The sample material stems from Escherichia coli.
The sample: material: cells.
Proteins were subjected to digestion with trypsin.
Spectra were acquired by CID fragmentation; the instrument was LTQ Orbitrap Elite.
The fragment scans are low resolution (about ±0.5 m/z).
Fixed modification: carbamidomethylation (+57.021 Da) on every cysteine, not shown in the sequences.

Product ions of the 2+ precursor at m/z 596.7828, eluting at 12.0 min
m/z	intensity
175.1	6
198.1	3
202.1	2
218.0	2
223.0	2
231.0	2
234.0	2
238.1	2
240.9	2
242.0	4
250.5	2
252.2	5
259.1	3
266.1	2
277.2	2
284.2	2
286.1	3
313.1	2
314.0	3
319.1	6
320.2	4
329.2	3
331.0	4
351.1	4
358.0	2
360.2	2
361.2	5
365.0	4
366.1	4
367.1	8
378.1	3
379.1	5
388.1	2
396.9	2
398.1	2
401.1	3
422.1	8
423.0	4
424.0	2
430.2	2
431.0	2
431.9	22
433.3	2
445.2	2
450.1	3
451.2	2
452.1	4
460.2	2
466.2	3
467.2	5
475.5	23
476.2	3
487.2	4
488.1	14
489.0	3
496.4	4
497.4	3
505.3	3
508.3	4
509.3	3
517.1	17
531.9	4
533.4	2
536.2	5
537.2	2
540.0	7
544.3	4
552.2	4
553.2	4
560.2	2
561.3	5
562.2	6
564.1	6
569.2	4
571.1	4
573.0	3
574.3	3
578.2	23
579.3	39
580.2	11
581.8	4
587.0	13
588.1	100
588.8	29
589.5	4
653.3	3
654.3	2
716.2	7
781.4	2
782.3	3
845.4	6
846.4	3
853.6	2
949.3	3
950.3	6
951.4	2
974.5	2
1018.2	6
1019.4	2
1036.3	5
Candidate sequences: {"NSEEEVSSRR": "99%"}
Modified residues: none; Chemical formula: C45H77N17O21; Mass error: +2.6 ppm; Matched intensity: 28%; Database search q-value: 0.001; Taxon: Escherichia coli
Peak annotations: 175.1 (y1); 367.1 (y6²⁺); 401.1 (y3-NH3); 431.9 (a4 or y7²⁺); 488.1 (y4-NH3); 489.0 (y4-NH3 M+1); 571.1 (b5-H2O); 588.1 (p-H2O²⁺); 1018.2 (b9); 1019.4 (b9 M+1)